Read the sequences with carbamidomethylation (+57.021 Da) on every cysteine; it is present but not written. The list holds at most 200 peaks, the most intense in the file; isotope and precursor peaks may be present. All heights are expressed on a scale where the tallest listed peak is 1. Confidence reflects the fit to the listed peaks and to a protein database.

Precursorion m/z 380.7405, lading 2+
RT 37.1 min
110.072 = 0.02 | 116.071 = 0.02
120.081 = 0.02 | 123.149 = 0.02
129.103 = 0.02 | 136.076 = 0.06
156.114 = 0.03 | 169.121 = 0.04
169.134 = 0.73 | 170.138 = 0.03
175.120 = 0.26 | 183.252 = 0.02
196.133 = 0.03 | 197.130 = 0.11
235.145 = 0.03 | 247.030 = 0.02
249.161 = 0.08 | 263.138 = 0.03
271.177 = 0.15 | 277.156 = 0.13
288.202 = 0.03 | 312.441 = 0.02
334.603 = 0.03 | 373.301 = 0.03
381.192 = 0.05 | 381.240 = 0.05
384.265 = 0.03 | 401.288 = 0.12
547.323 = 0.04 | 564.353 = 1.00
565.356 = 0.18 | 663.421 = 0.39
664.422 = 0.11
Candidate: PVYILR (99%)
Mods: none
Monoisotopic mass: 759.4643 Da
Precursor error: +2.8 ppm
Share of listed intensity explained: 90%
Taxon: Homo sapiens
Fragment ions:
- 564.353: y4
- 169.134: a2
- 663.421: y5
- 175.120: y1
- 565.356: y4 M+1
- 271.177: y2-NH3
- 277.156: internal YI
- 401.288: y3
- 664.422: y5 M+1
- 197.130: b2
- 249.161: internal YI-CO
- 136.076: immonium Y
- 547.323: y4-NH3
- 235.145: internal VY-CO
- 384.265: y3-NH3
- 170.138: a2 M+1
- 263.138: internal VY
- 288.202: y2

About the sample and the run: Taxonomy: Homo sapiens. Digested with trypsin. Fragmentation by HCD.